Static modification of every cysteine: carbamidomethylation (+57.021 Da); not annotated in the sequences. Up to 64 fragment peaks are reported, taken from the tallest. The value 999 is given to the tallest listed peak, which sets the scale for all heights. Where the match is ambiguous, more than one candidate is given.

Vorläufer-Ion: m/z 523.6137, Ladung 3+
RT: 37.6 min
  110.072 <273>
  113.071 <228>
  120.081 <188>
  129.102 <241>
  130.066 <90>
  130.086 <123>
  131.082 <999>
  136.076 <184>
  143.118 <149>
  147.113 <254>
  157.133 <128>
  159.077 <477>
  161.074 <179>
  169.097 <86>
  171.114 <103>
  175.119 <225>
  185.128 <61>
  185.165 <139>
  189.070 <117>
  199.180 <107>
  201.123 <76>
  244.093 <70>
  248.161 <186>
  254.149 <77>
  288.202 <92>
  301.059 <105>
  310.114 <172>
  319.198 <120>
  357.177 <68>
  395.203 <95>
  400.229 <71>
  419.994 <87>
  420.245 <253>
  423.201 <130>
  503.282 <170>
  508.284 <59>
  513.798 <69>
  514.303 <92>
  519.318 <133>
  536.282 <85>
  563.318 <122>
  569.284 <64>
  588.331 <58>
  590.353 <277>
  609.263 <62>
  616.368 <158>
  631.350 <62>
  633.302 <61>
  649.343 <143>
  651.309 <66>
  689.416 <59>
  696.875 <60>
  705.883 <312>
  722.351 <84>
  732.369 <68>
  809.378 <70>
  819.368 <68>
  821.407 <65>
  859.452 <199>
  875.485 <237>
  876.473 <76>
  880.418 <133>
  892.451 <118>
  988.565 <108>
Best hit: SALGDHIDAVAVTATK 0.99
Modified residues: none; Protein match: Beta-ketoacyl-ACP synthase II (fab, Q0RE11); Protein positions: 318-333
Peak identities: 131.08 [a2] | 159.08 [b2] | 705.88 [y14^2] | 590.35 [y6] | 110.07 [imm(H)] | 147.11 [y1] | 420.25 [y4] | 129.10 [y1-H2O] | 875.49 [y9] | 248.16 [y2] | 310.11 [internal-GDH] | 143.12 [internal-LG-CO] | 649.34 [y13^2] | 519.32 [y5] | 880.42 [b9] | 423.20 [internal-LGDH] | 157.13 [internal-AL-CO] | 130.09 [y1-NH3] | 563.32 [y11^2] | 319.20 [y3] | 988.57 [y10] | 171.11 [internal-LG] | 254.15 [b3-H2O] | 201.12 [internal-VT] | 809.38 [b8] | 357.18 [internal-ALGD] | 185.13 [internal-AL] | 696.88 [y14-H2O^2] | 689.42 [y7]

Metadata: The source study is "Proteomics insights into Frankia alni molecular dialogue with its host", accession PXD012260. The origin of the sample is Frankia alni ACN14a. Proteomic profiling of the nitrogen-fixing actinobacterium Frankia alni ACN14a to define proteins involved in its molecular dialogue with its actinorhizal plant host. The sample: strain: ACN14a. Protein digestion was performed with trypsin. Instrument of acquisition: Q Exactive.